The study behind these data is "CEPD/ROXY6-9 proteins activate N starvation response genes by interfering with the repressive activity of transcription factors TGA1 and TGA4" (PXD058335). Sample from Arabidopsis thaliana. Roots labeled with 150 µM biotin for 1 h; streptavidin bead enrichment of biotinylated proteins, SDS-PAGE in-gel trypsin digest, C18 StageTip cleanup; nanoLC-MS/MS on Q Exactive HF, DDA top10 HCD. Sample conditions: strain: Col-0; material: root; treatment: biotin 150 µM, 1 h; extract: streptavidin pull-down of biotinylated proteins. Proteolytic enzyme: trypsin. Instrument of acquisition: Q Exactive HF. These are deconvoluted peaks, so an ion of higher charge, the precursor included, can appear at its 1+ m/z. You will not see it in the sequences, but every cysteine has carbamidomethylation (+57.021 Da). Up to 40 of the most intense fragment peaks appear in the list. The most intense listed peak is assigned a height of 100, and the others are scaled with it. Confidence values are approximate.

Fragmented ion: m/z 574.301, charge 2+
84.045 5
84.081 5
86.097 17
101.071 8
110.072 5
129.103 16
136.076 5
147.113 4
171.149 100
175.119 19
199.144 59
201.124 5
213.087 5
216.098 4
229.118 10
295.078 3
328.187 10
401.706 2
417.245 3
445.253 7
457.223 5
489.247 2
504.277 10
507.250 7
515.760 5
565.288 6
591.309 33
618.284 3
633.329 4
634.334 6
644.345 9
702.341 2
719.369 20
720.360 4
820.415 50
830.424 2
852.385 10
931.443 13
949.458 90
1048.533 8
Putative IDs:
1. VVETQSSLER (confident, 99%)
Modifications: none
Molecular formula: C47H82N14O19
Calculated monoisotopic mass: 1146.5881 Da
Intensity explained: 81%
Peak identities: immonium E-H2O (84.045), immonium L/I (86.097), immonium Q (101.071), a2+ (171.149), y1+ (175.119), b2+ (199.144), int SL (201.124), int QS (216.098), int VE (229.118), b3+ (328.187), y7-H2O++ (401.706), y3+ (417.245), y4+ (504.277), y9-H2O++ (515.760), y5+ (591.309), y6-NH3+ (702.341), y6+ (719.369), y7+ (820.415), y8-H2O+ (931.443), y8+ (949.458), y9+ (1048.533)